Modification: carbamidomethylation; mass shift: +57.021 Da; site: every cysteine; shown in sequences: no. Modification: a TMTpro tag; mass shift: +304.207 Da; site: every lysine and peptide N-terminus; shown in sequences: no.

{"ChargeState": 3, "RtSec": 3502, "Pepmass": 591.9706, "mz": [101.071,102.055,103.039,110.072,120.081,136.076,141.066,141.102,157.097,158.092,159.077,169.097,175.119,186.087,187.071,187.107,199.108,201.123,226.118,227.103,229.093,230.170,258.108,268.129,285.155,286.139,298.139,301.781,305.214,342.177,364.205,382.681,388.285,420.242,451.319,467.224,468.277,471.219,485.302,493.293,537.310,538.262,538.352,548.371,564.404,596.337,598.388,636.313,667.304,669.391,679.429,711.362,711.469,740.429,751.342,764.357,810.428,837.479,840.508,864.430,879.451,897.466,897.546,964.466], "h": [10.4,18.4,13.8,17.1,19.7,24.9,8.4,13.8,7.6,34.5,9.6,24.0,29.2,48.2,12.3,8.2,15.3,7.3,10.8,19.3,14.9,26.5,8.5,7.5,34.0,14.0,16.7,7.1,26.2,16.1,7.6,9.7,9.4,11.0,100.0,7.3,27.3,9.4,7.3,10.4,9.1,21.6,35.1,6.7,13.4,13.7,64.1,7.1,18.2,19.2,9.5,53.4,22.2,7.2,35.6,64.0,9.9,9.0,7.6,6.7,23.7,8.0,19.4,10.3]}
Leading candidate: YQDVSIPEAYER, probability 99%
Elemental formula: C73[13C]7H121N17[15N]2O26
Theoretical neutral mass: 1772.8906 Da
Precursor mass error: -0.3 ppm
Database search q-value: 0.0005
Order taken from the database: Y10-E11
Peaks accounted for: 764.36 -> y6 | 711.36 -> b3 | 158.09 -> y1-NH3 | 175.12 -> y1 | 468.28 -> b1 | 305.21 -> tag ion | 136.08 -> Y immonium | 879.45 -> b5-H2O | 538.26 -> y4 | 102.06 -> E immonium | 667.30 -> y5 | 298.14 -> internal PEA | 596.34 -> b2 | 101.07 -> Q immonium | 964.47 -> y8 | 810.43 -> b4 | 382.68 -> y6^2+ | 897.47 -> b5 | 467.22 -> y3

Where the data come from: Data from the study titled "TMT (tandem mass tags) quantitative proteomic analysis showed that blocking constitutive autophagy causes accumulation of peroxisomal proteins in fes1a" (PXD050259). Biological source: Arabidopsis thaliana. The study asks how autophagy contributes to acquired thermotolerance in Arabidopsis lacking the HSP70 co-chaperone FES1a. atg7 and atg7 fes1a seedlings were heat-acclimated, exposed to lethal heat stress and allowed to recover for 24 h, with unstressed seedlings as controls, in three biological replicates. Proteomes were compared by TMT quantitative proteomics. Experimental condition: material: seedlings; medium: MS solid medium. The protease here was trypsin. The fragmentation method was HCD, and the measurements were made on Q Exactive HF.